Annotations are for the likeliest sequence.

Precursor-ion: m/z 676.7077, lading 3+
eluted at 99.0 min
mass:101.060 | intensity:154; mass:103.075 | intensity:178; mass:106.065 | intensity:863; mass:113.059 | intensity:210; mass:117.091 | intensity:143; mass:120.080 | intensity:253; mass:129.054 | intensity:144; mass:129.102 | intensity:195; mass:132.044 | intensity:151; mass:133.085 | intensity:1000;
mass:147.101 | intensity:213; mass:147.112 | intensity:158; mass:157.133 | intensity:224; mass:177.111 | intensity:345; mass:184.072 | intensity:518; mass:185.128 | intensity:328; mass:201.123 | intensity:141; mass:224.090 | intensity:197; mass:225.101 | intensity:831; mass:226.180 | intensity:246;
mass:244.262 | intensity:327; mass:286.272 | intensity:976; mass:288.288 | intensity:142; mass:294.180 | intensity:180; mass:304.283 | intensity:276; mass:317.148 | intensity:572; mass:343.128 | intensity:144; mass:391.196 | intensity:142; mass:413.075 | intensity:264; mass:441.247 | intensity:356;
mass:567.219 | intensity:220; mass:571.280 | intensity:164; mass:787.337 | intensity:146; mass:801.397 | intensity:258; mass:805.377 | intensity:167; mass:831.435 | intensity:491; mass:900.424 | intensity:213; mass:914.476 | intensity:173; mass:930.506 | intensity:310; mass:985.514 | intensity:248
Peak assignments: 120.080 F immonium, 129.102 y1-H2O, 147.112 y1, 201.123 a2, 294.180 y2, 391.196 int(NYI), 441.247 y3, 801.397 b7, 831.435 y6, 914.476 b8, 930.506 y7, 985.514 b9
ID: DLEKDTVLALVNYIFFK (confidence 99%)
Precursor mass error: +1.6 ppm
Cleavages seen: 8 of 16
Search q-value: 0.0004
Precursor neutral mass: 2027.101 Da

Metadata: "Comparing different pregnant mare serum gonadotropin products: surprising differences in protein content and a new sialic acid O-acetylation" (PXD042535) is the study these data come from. The specimen is from Equus caballus. Sample details: material: pregnant mare serum gonadotropin product; product: company D. Digestion of the proteins employed trypsin. MS instrument: Q Exactive.